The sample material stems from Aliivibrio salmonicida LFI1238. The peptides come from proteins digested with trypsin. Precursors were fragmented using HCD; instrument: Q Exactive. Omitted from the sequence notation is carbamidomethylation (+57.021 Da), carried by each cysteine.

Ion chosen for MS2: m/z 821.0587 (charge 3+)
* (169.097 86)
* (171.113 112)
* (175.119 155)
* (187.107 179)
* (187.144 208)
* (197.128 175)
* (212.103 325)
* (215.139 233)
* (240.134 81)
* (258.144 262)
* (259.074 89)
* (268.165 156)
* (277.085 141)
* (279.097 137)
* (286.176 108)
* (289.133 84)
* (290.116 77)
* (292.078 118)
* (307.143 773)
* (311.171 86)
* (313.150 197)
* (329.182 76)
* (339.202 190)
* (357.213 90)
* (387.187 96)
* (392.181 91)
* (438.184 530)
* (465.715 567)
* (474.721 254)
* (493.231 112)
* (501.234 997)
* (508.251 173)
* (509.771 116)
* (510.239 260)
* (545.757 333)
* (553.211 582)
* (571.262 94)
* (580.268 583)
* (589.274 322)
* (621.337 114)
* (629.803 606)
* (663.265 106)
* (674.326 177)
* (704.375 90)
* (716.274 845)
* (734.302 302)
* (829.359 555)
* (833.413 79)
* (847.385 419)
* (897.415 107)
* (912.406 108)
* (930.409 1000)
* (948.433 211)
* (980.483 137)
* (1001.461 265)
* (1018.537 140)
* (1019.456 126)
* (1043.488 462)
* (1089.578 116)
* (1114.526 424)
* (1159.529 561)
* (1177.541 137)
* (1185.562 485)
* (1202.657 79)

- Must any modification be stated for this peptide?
  Yes; oxidation on M5.

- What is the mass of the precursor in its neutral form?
  2460.154 Da, found by subtracting 1.00728 from the m/z and multiplying the difference by 3.

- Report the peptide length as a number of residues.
  The peptide is 23 residues long.

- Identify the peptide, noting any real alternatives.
  TGVEM(ox)EALTAASVAALTIYDMCK [99%]

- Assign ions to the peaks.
  930.409 (y7), 716.274 (y5), 307.143 (y2), 553.211 (y4), 1159.529 (b12-H2O), 829.359 (y6), 438.184 (y3), 1185.562 (y10), 1043.488 (y8), 1114.526 (y9), 847.385 (b8), 734.302 (b7), 1001.461 (b10-H2O), 258.144 (b3), 215.139 (internal LT), 948.433 (b9), 187.144 (internal LT-CO), 187.107 (internal SV), 197.128 (internal LT-H2O), 268.165 (internal ALT-H2O), 277.085 (internal EM(ox)), 1177.541 (b12), 279.097 (internal YD), 292.078 (internal MC), 171.113 (internal VA), 493.231 (internal TIYD), 286.176 (internal ALT), 663.265 (b6), 387.187 (b4), 392.181 (internal IYD), 357.213 (internal ALTA), 259.074 (internal EM(ox)-H2O), 169.097 (internal SV-H2O), 289.133 (y2-H2O), 240.134 (b3-H2O), 290.116 (y2-NH3), 329.182 (internal AASV)

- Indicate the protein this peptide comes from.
  Cyclic pyranopterin monophosphate synthase (moaC, B6EGI3), residues 109 to 131.

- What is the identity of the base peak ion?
  The peak at m/z 930.409 is assigned to y7, which represents the last 7 residues (TIYDMCK), charge 1+.

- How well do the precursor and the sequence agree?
  We calculate m/z 821.0602, so the error is -1.8 ppm.

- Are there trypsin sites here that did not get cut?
  No missed sites.